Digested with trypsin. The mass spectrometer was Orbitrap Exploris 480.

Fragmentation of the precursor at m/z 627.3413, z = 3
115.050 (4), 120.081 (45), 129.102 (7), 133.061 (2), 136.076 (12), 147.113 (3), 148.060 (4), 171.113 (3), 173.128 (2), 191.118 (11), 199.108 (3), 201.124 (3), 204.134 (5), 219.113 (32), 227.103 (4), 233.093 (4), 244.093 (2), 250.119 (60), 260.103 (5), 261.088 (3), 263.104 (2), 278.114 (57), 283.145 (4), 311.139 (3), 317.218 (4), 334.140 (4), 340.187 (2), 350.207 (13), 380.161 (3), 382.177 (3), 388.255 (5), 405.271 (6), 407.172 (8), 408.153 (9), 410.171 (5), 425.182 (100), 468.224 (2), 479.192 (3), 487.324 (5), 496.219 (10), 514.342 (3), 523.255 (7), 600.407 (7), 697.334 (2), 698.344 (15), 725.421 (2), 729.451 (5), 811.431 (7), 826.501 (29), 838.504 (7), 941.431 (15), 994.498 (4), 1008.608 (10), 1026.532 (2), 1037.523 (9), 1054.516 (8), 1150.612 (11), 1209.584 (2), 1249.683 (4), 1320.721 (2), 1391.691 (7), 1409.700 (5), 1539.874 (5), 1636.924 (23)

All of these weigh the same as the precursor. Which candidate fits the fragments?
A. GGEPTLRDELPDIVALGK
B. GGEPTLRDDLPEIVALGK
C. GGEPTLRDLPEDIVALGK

Candidate B: GGEPTLRDDLPEIVALGK. Looking at matched b and y ions, we get 10 for A, 14 for B and 10 for C.

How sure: 99%
Fragment annotation:
115.050: b2
129.102: y1-H2O
147.113: y1
204.134: y2
244.093: b3
317.218: y3
388.255: y4
487.324: y5
600.407: y6
729.451: y7
826.501: y8
941.431: b9
1054.516: b10
1539.874: y14
1636.924: y15